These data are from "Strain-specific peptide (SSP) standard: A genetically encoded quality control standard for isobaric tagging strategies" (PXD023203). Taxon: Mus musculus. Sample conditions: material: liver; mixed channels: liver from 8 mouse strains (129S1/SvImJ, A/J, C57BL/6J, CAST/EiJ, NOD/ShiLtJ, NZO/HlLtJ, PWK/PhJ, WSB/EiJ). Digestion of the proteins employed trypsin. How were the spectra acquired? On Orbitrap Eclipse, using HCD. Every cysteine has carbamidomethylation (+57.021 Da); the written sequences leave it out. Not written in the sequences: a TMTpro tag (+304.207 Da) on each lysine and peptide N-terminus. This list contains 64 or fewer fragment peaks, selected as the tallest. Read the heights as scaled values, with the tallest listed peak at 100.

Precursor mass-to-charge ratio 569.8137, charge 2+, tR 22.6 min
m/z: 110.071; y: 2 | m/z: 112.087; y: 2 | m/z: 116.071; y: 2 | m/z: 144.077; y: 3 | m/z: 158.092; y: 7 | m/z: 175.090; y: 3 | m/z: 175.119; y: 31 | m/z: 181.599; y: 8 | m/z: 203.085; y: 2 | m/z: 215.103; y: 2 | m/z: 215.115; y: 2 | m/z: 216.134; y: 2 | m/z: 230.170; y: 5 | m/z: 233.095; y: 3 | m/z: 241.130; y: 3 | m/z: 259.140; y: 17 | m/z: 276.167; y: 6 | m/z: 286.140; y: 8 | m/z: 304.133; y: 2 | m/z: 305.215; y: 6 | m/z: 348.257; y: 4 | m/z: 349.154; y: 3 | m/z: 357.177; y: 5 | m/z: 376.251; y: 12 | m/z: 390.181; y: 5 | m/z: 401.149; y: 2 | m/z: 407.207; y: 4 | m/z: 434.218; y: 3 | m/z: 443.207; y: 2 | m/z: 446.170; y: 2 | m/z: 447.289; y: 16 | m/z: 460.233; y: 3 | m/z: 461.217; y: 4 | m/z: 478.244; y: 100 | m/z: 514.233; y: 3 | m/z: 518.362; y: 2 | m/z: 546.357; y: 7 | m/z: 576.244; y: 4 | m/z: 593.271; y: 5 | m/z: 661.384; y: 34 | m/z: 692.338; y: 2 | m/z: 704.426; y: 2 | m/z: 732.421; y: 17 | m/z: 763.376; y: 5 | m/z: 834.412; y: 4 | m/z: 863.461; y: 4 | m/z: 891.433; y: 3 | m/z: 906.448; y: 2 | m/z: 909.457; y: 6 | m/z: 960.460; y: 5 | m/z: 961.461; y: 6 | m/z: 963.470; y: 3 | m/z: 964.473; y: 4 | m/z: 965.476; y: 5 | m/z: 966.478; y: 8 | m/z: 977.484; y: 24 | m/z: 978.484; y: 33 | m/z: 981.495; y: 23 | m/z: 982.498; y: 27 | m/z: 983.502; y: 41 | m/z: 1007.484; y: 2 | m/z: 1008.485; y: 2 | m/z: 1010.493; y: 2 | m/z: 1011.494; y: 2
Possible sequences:
1. AAVDAMTR [very strong]
PTMs: only the fixed ones
Formula: C41[13C]7H84N12[15N]2O15S
Error: -0.7 ppm
Share of listed intensity explained: 57%
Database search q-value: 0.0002
Protein match: Peroxisomal 2,4-dienoyl-CoA reductase [(3E)-enoyl-CoA-producing] (Decr2, Q9WV68)
Position in protein: 183-190
Protein's organism: Mus musculus
Measured neutral mass: 1137.613 Da
Annotation:
y1 175.119
y2 276.167
y3 407.207
y4 478.244
y5 593.271
y6 692.338
y7 763.376
b1 376.251
b2 447.289
b3 546.357
b4 661.384
b5 732.421
b6 863.461
y1-NH3 158.092
y2-NH3 259.140
y3-NH3 390.181
y4-H2O 460.233
y4-NH3 461.217
y5-NH3 576.244
a1 348.257
a3 518.362
a5 704.426
internal-AM-CO 175.090
internal-AM 203.085
internal-VD 215.103
internal-MT 233.095
internal-AVD 286.140
internal-AMT 304.133
internal-AVDA 357.177
imm R-NH3 112.087
whole tag 305.215